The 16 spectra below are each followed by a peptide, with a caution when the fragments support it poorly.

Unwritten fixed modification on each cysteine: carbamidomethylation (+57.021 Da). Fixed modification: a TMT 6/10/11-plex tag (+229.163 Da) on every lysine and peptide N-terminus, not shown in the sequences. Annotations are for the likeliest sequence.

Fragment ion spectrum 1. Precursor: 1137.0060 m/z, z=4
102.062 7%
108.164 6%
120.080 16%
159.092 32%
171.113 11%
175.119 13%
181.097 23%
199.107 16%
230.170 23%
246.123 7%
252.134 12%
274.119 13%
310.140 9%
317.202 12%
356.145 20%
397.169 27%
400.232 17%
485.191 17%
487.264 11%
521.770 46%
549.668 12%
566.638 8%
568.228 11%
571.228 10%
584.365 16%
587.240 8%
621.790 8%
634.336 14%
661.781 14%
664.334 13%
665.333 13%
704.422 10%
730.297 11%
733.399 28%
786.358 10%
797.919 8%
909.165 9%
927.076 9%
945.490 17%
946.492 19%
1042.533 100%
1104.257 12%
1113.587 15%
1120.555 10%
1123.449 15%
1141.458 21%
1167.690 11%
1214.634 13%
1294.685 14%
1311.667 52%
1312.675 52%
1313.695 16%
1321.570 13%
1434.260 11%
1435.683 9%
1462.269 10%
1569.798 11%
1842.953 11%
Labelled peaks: imm(F) (120.080), imm(W) (159.092), int GL (171.113), y1+ (175.119), int PT-H2O (181.097), int PT (199.107), tag ion (230.170), int SW-CO (246.123), int SW (274.119), int PPD (310.140), b1+ (317.202), int PEE (356.145), y4+ (400.232), int PEEE (485.191), y5+ (487.264), y10++ (521.770), b4+ (584.365), y6+ (634.336), y7+ (733.399), y9+ (945.490), y9+ iso1 (946.492), y10+ (1042.533), y11+ (1113.587), b8-H2O+ (1123.449), b8+ (1141.458), y12+ (1214.634), y13+ (1311.667), y13+ iso1 (1312.675)
Possible identities:
1. SPGLCDDS(+79.97)PTSCFGAGSPEEETLSWEQPTAPPDVFSGPAR | 0.60
2. S(+79.97)PGLCDDSPTSCFGAGSPEEETLSWEQPTAPPDVFSGPAR | 0.30
Protein's organism: Rattus norvegicus

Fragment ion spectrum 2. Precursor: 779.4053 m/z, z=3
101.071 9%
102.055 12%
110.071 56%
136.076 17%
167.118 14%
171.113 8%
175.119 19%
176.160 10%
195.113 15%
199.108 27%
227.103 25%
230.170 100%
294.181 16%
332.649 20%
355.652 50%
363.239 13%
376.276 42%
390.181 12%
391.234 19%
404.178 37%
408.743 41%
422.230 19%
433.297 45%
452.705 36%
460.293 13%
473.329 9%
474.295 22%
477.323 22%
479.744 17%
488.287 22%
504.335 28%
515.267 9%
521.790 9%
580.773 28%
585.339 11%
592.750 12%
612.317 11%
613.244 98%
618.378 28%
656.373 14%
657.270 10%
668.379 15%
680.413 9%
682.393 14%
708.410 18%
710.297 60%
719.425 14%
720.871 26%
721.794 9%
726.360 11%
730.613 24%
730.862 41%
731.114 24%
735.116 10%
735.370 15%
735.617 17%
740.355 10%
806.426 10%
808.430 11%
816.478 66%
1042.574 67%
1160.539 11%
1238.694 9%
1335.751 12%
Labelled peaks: imm(E) (102.055), tag ion (230.170), int PPV (294.181), y1+ (376.276), int PPPV (391.234), y6++ (408.743), y2+ (433.297), int PPPPV (488.287), y3+ (504.335), b3-H3PO4+ (515.267), y8++ (521.790), int PPPPPV (585.339), b4-H3PO4+ (612.317), b3+ (613.244), y4+ (618.378), y11++ (668.379), b4+ (710.297), y5+ (719.425), b6-H3PO4+ (806.426), y6+ (816.478), y8+ (1042.574), y10+ (1238.694), y11+ (1335.751)
Possible identities:
1. SS(+79.97)EPPPPPPVPEPTNAGK | 0.65
2. S(+79.97)SEPPPPPPVPEPTNAGK | 0.35
Protein's organism: Rattus norvegicus

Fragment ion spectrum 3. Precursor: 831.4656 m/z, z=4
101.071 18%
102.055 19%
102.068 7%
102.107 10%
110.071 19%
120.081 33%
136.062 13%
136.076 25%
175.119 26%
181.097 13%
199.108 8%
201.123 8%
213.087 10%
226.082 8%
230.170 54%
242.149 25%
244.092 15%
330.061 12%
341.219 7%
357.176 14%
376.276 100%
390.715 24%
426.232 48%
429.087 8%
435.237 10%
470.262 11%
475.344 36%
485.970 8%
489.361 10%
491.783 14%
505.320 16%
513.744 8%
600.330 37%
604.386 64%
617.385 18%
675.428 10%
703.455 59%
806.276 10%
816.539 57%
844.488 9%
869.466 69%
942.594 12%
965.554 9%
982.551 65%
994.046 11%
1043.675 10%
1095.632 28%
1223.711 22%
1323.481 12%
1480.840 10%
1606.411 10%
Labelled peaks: imm(Q) (101.071), imm(E) (102.055), int PT-H2O (181.097), int PT (199.108), tag ion (230.170), int IQ (242.149), int DQ (244.092), int IQV (341.219), int QVE (357.176), y1+ (376.276), int IQVE (470.262), y2+ (475.344), b3+ (600.330), y3+ (604.386), y4+ (703.455), y5+ (816.539), b6+ (869.466), b7+ (982.551), b8+ (1095.632)
Possible identities:
1. QNQPTAIIQVEDQNTGAIENIIVEVK | 0.90
Precursor error: +4.4 ppm
Protein's organism: Rattus norvegicus

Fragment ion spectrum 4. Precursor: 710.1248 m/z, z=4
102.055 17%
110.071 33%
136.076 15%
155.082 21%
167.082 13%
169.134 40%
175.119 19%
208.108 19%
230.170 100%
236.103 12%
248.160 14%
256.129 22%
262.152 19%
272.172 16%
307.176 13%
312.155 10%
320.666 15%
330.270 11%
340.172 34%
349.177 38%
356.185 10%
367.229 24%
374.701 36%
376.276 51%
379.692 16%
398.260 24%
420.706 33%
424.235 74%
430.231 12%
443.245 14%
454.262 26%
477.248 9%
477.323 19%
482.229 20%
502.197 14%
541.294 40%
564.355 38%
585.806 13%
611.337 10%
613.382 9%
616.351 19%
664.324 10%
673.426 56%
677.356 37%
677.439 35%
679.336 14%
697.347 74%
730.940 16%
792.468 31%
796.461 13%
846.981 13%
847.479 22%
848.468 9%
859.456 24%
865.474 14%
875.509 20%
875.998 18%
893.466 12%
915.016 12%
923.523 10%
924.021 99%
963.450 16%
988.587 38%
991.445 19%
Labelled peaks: imm(H) (110.071), int PG (155.082), tag ion (230.170), int PGT (256.129), int PVD (312.155), b5-H3PO4++ (349.177), b1+ (367.229), y1+ (376.276), b2+ (454.262), y2+ (477.323), int PGTMD (502.197), b3+ (541.294), y3+ (564.355), y13+++ (616.351), y8++ (673.426), y4+ (677.439), b5-H3PO4+ (697.347), y9++ (730.940), y5+ (792.468), y10++ (796.461), y11++ (846.981), y11++ iso1 (847.479), int PGTMDK (859.456), b7-H3PO4+ (893.466), y13-H2O++ (915.016), y13++ (924.021), a7+ (963.450), y7+ (988.587), b7+ (991.445)
Possible identities:
1. HSSSS(+79.97)PVPGTMDKPVDLSTK | 0.80
2. HSSS(+79.97)SPVPGTMDKPVDLSTK | 0.15

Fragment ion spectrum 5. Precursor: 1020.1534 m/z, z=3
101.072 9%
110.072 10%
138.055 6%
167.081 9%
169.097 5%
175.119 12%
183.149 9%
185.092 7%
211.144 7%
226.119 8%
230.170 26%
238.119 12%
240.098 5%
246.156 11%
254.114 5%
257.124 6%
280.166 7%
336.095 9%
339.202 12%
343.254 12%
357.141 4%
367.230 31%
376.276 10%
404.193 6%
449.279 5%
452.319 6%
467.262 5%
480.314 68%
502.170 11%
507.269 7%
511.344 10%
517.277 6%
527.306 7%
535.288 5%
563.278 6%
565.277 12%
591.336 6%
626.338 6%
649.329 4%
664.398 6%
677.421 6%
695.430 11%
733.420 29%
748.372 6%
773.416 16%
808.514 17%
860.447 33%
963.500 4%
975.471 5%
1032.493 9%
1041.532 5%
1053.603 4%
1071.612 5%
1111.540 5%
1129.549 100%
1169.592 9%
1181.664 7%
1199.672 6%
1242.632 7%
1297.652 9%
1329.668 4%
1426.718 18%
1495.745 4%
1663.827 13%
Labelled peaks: imm(Q) (101.072), imm(H) (110.072), int PS-H2O (167.081), int PA (169.097), y1+ (175.119), int IP-CO (183.149), int PS (185.092), int IP (211.144), int QP (226.119), tag ion (230.170), y2+ (246.156), int QQ (257.124), int PAS(+79.97) (336.095), int PLQ (339.202), int PGDS (357.141), b1+ (367.230), a2+ (452.319), int PLQQ (467.262), b2+ (480.314), y5+ (563.278), y11++ (565.277), b9++ (649.329), b4+ (664.398), b5-H3PO4+ (733.420), y15-H3PO4++ (748.372), y7+ (773.416), y8+ (860.447), y9+ (975.471), y10+ (1032.493), b7+ (1041.532), b8-H3PO4+ (1071.612), y11-H2O+ (1111.540), y11+ (1129.549), b8+ (1169.592), b9-H3PO4+ (1199.672), y12+ (1242.632), b9+ (1297.652), y13+ (1329.668), y14+ (1426.718), y15-H3PO4+ (1495.745), y17-H3PO4+ (1663.827)
Possible identities:
1. HIPSS(+79.97)PLQQPAS(+79.97)PSLPGDSPLSTEAR | 0.98
Precursor error: -0.9 ppm
Protein's organism: Rattus norvegicus

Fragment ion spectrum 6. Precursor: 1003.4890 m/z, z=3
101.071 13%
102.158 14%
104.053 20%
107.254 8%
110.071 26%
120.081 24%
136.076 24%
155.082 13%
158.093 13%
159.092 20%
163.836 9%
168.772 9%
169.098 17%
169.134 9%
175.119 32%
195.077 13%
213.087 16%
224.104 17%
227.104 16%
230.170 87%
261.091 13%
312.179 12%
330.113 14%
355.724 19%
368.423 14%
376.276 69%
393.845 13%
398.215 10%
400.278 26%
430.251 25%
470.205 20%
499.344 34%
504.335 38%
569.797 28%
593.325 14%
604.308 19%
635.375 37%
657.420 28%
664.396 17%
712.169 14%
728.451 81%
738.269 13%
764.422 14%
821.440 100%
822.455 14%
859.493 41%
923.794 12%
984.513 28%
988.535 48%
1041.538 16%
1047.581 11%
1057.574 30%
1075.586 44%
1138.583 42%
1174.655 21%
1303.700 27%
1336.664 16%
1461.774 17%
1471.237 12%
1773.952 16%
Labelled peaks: imm(Q) (101.071), imm(M) (104.053), imm(Y) (136.076), int PG (155.082), tag ion (230.170), int ME (261.091), y1+ (376.276), b2+ (400.278), b3+ (499.344), y2+ (504.335), y8++ (569.797), y9-H3PO4++ (604.308), y3+ (635.375), b5+ (657.420), b6+ (728.451), y4+ (764.422), y5+ (821.440), b7+ (859.493), y6+ (984.513), b8+ (988.535), y7+ (1041.538), a9+ (1047.581), b9-H2O+ (1057.574), b9+ (1075.586), y8+ (1138.583), b10+ (1174.655), b11+ (1303.700), y10-H3PO4+ (1336.664), b13+ (1461.774)
Possible identities:
1. GLVGTAMESVETGLES(+79.97)PGYGEMQK | 0.95
Precursor error: +4.2 ppm
Protein's organism: Rattus norvegicus

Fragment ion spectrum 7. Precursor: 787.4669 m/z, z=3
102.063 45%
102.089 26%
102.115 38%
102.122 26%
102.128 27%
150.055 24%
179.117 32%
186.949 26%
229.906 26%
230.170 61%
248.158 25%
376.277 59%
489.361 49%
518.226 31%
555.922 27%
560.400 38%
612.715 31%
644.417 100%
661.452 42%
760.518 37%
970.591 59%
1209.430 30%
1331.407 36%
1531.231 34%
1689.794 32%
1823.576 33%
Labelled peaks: tag ion (230.170), y1+ (376.277), y2+ (489.361), int PYQE (518.226), y3+ (560.400), b4+ (644.417), y4+ (661.452), y5+ (760.518), b7+ (970.591)
Possible identities:
1. TVTIPTQPYQEIVTALK | 0.90
Precursor error: +0.9 ppm

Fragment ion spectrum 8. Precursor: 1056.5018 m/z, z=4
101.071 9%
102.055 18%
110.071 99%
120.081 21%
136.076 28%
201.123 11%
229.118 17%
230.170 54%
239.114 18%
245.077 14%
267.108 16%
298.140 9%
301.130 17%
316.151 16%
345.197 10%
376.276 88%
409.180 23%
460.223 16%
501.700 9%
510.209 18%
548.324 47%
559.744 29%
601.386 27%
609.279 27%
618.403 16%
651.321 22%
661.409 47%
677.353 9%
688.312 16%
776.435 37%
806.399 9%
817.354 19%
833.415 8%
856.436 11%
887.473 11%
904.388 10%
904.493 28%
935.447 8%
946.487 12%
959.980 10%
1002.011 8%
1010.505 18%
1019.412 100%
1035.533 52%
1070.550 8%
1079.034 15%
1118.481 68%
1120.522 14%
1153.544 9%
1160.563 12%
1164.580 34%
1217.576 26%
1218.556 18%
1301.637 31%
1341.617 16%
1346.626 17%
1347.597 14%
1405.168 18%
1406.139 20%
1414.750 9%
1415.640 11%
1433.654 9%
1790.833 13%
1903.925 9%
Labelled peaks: imm(Q) (101.071), imm(E) (102.055), imm(H) (110.071), imm(F) (120.081), imm(Y) (136.076), int SL (201.123), int VE (229.118), tag ion (230.170), int HT (239.114), int DE (245.077), int HE (267.108), int VES-H2O (298.140), int YH (301.130), int VES (316.151), b1+ (345.197), y1+ (376.276), b2+ (460.223), y3+ (548.324), y9++ (651.321), y4+ (661.409), b4+ (688.312), y5+ (776.435), b5+ (817.354), y6-NH3+ (887.473), b6+ (904.388), y6+ (904.493), y15++ (959.980), y16++ (1010.505), b7+ (1019.412), y7+ (1035.533), y17++ (1079.034), b8+ (1118.481), y18++ (1160.563), y8+ (1164.580), y9+ (1301.637)
Possible identities:
1. DDNNESDVVESLDEIYHTGTFAQIHEMQDLGDK | 0.99
Precursor error: +2.1 ppm
Protein's organism: Rattus norvegicus

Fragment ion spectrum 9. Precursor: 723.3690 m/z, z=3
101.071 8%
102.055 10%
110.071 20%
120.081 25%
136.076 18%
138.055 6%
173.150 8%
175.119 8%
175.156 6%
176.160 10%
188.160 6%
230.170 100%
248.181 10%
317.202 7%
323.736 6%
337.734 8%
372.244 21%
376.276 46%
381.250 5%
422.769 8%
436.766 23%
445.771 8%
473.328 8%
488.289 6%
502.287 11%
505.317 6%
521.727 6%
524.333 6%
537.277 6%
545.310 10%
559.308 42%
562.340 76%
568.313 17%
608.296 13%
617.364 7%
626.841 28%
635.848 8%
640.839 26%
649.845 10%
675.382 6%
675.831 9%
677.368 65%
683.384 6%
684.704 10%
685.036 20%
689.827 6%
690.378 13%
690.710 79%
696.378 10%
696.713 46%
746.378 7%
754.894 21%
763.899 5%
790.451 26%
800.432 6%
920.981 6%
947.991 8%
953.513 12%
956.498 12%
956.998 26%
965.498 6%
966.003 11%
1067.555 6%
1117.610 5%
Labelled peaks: imm(E) (102.055), imm(Y) (136.076), tag ion (230.170), b1+ (317.202), b2++ (337.734), b3-H3PO4++ (372.244), y1+ (376.276), b4-H3PO4++ (436.766), y2-NH3+ (488.289), b5-H3PO4++ (502.287), y2+ (505.317), y3-NH3+ (545.310), b6-H3PO4++ (559.308), y3+ (562.340), b6++ (608.296), b7-H3PO4++ (640.839), y4+ (677.368), b7++ (689.827), prec-H3PO4+++ (690.710), b9-H3PO4++ (754.894), y5+ (790.451), y6+ (953.513), y7+ (1067.555), b6-H3PO4+ (1117.610)
Possible identities:
1. SKS(+79.97)EMNYIDGEK | 0.98
Precursor error: +0.5 ppm

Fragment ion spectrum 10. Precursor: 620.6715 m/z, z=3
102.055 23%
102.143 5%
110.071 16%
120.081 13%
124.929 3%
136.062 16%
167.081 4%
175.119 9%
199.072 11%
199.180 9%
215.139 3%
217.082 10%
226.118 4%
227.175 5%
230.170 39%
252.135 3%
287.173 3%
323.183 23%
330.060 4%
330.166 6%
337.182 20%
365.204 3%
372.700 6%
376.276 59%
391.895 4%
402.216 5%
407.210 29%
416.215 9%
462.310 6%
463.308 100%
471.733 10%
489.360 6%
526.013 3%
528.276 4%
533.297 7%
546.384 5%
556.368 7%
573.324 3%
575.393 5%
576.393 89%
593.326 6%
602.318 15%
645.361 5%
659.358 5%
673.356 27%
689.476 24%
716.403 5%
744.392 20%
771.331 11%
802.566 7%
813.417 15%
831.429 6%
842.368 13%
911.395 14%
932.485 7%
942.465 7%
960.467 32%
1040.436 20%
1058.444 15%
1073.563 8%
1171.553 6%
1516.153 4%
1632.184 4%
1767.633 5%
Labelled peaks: imm(E) (102.055), int SE-H2O (199.072), int LI-CO (199.180), int SE (217.082), int LI (227.175), tag ion (230.170), int SEL (330.166), y1+ (376.276), y2+ (463.308), b3+ (533.297), y3+ (576.393), b4-H3PO4+ (602.318), b5-H3PO4+ (673.356), y4+ (689.476), b6-H3PO4+ (744.392), b5+ (771.331), y5+ (802.566), b7-H3PO4+ (831.429), b6+ (842.368), b7-H2O+ (911.395), b8-H3PO4+ (960.467), b8-H2O+ (1040.436), b8+ (1058.444)
Possible identities:
1. MTAS(+79.97)AASELILSK | 0.98
Precursor error: +2.5 ppm
Protein's organism: Rattus norvegicus

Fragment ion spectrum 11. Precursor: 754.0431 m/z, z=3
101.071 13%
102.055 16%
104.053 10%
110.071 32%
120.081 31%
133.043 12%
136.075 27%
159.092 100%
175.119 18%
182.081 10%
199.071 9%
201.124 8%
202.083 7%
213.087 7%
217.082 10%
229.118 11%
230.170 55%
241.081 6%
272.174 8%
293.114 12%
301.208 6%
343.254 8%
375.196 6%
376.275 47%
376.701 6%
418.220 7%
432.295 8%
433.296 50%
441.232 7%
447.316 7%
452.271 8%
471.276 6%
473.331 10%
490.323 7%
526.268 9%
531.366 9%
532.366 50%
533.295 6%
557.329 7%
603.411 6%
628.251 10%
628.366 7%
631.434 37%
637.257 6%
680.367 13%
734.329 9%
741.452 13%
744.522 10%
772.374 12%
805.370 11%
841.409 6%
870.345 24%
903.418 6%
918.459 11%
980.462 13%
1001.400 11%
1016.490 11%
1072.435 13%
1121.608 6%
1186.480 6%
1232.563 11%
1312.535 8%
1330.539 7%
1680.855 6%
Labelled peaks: imm(M) (104.053), imm(W) (159.092), int NS (202.083), tag ion (230.170), y1+ (376.275), y2+ (433.296), b3-H3PO4+ (471.276), y3+ (532.366), y4+ (631.434), y5+ (744.522), b6-H3PO4+ (772.374), b6+ (870.345), b7-H3PO4+ (903.418), b7+ (1001.400), b8+ (1072.435), b9+ (1186.480), b11-H3PO4+ (1232.563), b11+ (1330.539)
Possible identities:
1. SAT(+79.97)DADMANSGWLVVGK | 0.70
2. S(+79.97)ATDADMANSGWLVVGK | 0.30
Protein's organism: Rattus norvegicus

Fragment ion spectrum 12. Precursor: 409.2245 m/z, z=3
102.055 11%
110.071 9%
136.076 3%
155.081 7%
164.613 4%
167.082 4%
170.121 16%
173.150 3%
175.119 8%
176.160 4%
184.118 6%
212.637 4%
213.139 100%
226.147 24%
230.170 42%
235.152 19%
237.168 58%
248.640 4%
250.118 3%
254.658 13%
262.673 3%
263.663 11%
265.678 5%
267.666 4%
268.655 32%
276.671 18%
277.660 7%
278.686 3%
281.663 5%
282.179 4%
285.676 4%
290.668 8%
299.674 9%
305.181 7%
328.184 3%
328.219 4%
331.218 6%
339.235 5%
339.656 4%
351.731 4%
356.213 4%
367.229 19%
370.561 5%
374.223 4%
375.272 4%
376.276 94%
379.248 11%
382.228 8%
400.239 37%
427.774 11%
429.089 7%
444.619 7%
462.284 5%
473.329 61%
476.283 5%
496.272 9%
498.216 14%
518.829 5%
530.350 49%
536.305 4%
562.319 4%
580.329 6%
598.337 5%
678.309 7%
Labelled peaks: tag ion (230.170), y2++ (237.168), y3++ (265.678), b1+ (331.218), y5-NH3++ (356.213), y1+ (376.276), b2-H3PO4+ (400.239), y2+ (473.329), b2+ (498.216), y3+ (530.350), b4-H3PO4+ (598.337), b4-H2O+ (678.309)
Possible identities:
1. TS(+79.97)PTGPK | 0.98
Precursor error: -0.3 ppm
Protein's organism: Rattus norvegicus

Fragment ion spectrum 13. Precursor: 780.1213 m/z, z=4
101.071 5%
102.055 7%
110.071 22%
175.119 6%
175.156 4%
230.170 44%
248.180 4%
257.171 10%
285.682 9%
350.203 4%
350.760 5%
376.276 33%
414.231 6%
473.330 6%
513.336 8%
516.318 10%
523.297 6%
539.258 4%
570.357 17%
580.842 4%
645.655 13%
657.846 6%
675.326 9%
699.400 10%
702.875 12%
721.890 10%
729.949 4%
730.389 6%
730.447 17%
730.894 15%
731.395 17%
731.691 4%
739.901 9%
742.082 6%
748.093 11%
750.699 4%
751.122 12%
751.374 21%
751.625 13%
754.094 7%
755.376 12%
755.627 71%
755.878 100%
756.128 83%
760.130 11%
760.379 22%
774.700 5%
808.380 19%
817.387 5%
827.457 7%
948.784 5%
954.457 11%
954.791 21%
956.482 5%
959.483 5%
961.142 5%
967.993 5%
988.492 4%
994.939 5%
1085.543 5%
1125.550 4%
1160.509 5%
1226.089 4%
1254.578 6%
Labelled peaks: imm(E) (102.055), imm(H) (110.071), tag ion (230.170), y2++ (257.171), y3++ (285.682), y4++ (350.203), b2++ (350.760), y1+ (376.276), y6++ (414.231), y2+ (513.336), b5-H3PO4++ (516.318), y13+++ (539.258), y3+ (570.357), b6-H3PO4++ (580.842), y4+ (699.400), b8-H3PO4++ (702.875), prec-H3PO4++++ (755.627), prec-H3PO4++++ iso1 (755.878), prec-H3PO4++++ iso2 (756.128), y13++ (808.380), y6+ (827.457), y16++ (994.939), y8+ (1085.543)
Possible identities:
1. LKFS(+79.97)DEEDGRDSDEEGAEGHK | 0.99
Precursor error: +0.5 ppm

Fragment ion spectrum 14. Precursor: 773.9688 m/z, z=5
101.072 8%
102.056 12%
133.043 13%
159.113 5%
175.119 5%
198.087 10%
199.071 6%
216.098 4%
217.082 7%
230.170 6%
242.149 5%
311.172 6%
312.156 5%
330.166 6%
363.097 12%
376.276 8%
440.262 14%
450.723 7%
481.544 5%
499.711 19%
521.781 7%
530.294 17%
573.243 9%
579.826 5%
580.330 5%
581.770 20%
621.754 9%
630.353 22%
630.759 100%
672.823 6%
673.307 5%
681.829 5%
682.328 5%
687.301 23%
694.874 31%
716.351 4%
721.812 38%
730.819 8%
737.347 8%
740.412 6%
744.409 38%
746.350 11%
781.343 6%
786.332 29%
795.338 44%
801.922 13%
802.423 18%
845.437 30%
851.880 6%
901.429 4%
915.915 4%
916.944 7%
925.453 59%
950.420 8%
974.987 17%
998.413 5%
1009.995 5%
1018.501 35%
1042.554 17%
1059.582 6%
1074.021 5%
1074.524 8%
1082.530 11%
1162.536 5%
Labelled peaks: imm(Q) (101.072), imm(E) (102.056), imm(C(cam)) (133.043), y1+ (175.119), int QS-H2O (198.087), int SE-H2O (199.071), int QS (216.098), int SE (217.082), tag ion (230.170), int IQ (242.149), int ISE-H2O (312.156), int ISE (330.166), int CSD (363.097), y4+ (440.262), b7-H3PO4++ (450.723), b7++ (499.711), y9-NH3++ (521.781), y9++ (530.294), b8++ (573.243), y10++ (579.826), y10++ iso1 (580.330), b9-H3PO4++ (581.770), b9-H2O++ (621.754), y11++ (630.353), b9++ (630.759), b11-H3PO4++ (681.829), b11-H3PO4++ iso1 (682.328), b10++ (687.301), y12++ (694.874), b11-H2O++ (721.812), b11++ (730.819), y13++ (744.409), b12-H3PO4++ (746.350), b12-H2O++ (786.332), b12++ (795.338), y14++ (801.922), y14++ iso1 (802.423), y15++ (845.437), b13++ (851.880), b14++ (915.915), y16-NH3++ (916.944), y16++ (925.453), b15-H2O++ (950.420), y17++ (974.987), b7+ (998.413), y18-NH3++ (1009.995), y18++ (1018.501), y9-NH3+ (1042.554), y9+ (1059.582), y19-NH3++ (1074.021), y19-NH3++ iso1 (1074.524), y19++ (1082.530), b9-H3PO4+ (1162.536)
Possible identities:
1. RGS(+79.97)DASDFDISEIQSVCSDVETVPQTHRPAPR | 0.85
2. RGSDAS(+79.97)DFDISEIQSVCSDVETVPQTHRPAPR | 0.15
Precursor error: +3.5 ppm

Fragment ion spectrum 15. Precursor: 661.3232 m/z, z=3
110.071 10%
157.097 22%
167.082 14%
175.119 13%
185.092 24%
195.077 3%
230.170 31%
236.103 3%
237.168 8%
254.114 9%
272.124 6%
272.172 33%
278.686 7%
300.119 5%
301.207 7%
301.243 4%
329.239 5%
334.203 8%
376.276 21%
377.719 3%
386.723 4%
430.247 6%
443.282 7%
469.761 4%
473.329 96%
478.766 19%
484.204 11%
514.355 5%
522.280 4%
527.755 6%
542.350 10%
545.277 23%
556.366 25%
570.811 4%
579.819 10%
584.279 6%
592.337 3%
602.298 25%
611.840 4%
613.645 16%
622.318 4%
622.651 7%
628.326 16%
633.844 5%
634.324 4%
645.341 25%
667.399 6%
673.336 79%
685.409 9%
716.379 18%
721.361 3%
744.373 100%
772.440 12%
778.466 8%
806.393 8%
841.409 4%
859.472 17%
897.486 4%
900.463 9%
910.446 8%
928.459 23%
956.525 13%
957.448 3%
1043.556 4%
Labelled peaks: int PS-CO (157.097), int PS-H2O (167.082), int PS (185.092), tag ion (230.170), y2++ (237.168), int SPS-H2O (254.114), int SPS (272.124), y3-H3PO4++ (278.686), b1+ (301.207), y1+ (376.276), y5-H3PO4++ (386.723), b2+ (430.247), y2+ (473.329), y7-H3PO4++ (478.766), y8-H3PO4++ (522.280), y7++ (527.755), b3+ (545.277), y3-H3PO4+ (556.366), y9-H3PO4++ (570.811), b4+ (602.298), a5+ (645.341), b5+ (673.336), y4-H3PO4+ (685.409), a6+ (716.379), b6+ (744.373), y5-H3PO4+ (772.440), y6-H3PO4+ (859.472), a8+ (900.463), b8-H2O+ (910.446), b8+ (928.459), y7-H3PO4+ (956.525), y6+ (957.448), y8-H3PO4+ (1043.556)
Possible identities:
1. AEDGAAPSPSSET(+79.97)PK | 0.99
Precursor error: +1.5 ppm
Protein's organism: Rattus norvegicus

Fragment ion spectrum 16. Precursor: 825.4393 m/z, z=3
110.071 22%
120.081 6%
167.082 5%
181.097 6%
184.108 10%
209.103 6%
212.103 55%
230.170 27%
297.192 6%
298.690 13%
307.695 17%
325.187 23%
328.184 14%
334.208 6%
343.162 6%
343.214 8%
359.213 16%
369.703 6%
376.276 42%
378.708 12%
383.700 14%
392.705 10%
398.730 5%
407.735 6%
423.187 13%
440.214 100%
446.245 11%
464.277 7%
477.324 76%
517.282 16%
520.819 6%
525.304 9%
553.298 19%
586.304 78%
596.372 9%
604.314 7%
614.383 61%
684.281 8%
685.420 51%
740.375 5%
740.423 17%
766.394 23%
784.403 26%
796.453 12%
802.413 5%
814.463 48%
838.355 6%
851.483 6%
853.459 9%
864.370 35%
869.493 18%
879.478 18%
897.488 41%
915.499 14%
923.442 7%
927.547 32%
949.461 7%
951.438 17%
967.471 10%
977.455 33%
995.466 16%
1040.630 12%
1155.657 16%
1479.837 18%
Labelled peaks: imm(H) (110.071), int PN-CO (184.108), int AH (209.103), int PN (212.103), tag ion (230.170), y3-H2O++ (298.690), y3++ (307.695), int IPN (325.187), y4-H2O++ (334.208), int NLD (343.162), y4++ (343.214), b1+ (359.213), y1+ (376.276), y5-H2O++ (398.730), y5++ (407.735), int PNLD (440.214), b2+ (446.245), y6++ (464.277), y2+ (477.324), b3+ (517.282), y7++ (520.819), int PNLDL (553.298), b4-H3PO4+ (586.304), y3-H2O+ (596.372), y3+ (614.383), b4+ (684.281), y4+ (685.420), y11++ (740.423), b6-H3PO4+ (784.403), y5-H2O+ (796.453), y5+ (814.463), b6-H2O+ (864.370), b7-H3PO4+ (897.488), y6+ (927.547), a7+ (967.471), b7-H2O+ (977.455), b7+ (995.466), y7+ (1040.630), y8+ (1155.657), y11+ (1479.837)
Possible identities:
1. ESAS(+79.97)PTIPNLDLLEAHTK | 0.99
Precursor error: +3.6 ppm

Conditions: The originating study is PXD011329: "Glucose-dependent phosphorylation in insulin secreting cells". The specimen is from Rattus norvegicus. The enzyme used for digestion was trypsin. The mass spectrometer used for acquisition was LTQ Orbitrap Elite.